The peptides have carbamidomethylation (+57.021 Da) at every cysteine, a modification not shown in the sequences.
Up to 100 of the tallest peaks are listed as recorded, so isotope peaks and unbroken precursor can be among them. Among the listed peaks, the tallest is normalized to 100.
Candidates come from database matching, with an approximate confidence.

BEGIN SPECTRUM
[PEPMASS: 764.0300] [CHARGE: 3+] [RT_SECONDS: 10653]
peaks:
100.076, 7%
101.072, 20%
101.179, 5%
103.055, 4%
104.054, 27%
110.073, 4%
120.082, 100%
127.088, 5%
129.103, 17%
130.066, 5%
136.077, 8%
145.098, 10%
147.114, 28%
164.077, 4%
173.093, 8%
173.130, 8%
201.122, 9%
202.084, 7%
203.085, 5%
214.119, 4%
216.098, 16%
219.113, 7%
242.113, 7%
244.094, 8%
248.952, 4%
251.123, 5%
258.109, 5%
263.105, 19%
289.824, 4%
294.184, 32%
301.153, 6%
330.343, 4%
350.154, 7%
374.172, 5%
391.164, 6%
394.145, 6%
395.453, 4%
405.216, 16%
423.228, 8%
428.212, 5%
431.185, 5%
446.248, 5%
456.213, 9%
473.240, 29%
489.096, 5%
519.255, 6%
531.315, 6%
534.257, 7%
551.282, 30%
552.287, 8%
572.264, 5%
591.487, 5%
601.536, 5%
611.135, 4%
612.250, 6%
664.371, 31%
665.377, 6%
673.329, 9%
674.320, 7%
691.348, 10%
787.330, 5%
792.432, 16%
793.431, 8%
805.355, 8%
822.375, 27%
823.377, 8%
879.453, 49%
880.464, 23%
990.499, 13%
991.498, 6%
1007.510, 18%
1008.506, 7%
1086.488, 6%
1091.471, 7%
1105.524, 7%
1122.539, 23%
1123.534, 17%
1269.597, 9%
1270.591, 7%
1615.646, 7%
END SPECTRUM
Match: [Carbamyl]-RATSNVFAMFDQSQIQEFK - 90%
Monoisotopic mass: 2289.0848 Da | Mass error: -7.3 ppm | Share of listed intensity explained: 70% | Precursor neutral mass: 2289.068 Da | Order not fixed by the main ion series: R1-M9
Fragment annotation:
| m/z | ion |
|---|---|
| 120.082 | Imm-F |
| 879.453 | y7 |
| 294.184 | y2 |
| 664.371 | y5 |
| 551.282 | y4 |
| 147.114 | y1 |
| 104.054 | Imm-M |
| 880.464 | y7 M+1 |
| 1122.539 | y9 |
| 101.072 | Imm-Q |
| 263.105 | FD internal |
| 1007.510 | y8 |
| 129.103 | y1-18 |
| 1123.534 | y9 M+1 |
| 216.098 | QS internal |
| 405.216 | y3-18 |
| 792.432 | y6 |
| 990.499 | y8-17 |
| 145.098 | AT-28 internal |
| 1269.597 | y10 |
| 244.094 | DQ internal |
| 423.228 | y3 |
| 173.093 | AT internal |
| 552.287 | y4 M+1 |
| 793.431 | y6 M+1 |
| 805.355 | b14-17(2+) |
| 1008.506 | y8 M+1 |
| 534.257 | y4-17 |
| 1270.591 | y10 M+1 |
| 1105.524 | y9-17 |
| 202.084 | SN internal |
| 219.113 | FA internal |
| 350.154 | FAM internal |
| 991.498 | y8-17 M+1 |
| 391.164 | FDQ internal |
| 394.145 | MFD internal |
| 301.153 | SNV internal |
| 665.377 | y5 M+1 |
| 258.109 | QE internal |
| 203.085 | AM internal |
| 214.119 | NV internal |

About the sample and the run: Organism: Homo sapiens. Sample details: strain: HMEC; material: cell line. The fragments were produced by HCD.